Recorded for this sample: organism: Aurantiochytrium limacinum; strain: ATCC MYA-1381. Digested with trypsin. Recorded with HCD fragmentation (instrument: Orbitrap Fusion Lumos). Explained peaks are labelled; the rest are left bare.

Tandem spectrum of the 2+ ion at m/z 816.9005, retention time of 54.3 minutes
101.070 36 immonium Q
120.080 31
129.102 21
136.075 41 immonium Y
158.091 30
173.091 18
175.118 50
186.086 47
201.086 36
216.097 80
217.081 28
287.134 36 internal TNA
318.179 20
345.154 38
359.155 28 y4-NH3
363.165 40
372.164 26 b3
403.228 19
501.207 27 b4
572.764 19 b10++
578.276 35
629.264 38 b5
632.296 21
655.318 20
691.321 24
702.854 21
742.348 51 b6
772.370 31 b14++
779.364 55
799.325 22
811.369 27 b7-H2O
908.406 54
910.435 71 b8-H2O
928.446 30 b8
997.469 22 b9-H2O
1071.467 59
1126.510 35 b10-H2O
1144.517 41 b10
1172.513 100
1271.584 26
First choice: AYHEQLSVSEITNAA 0.99
Mods: none
Formula: C70H109N19O26
Share of listed intensity explained: 38%
Residues whose order the peaks leave open: A1-H3, S7-V8, S9-E10, I11-A14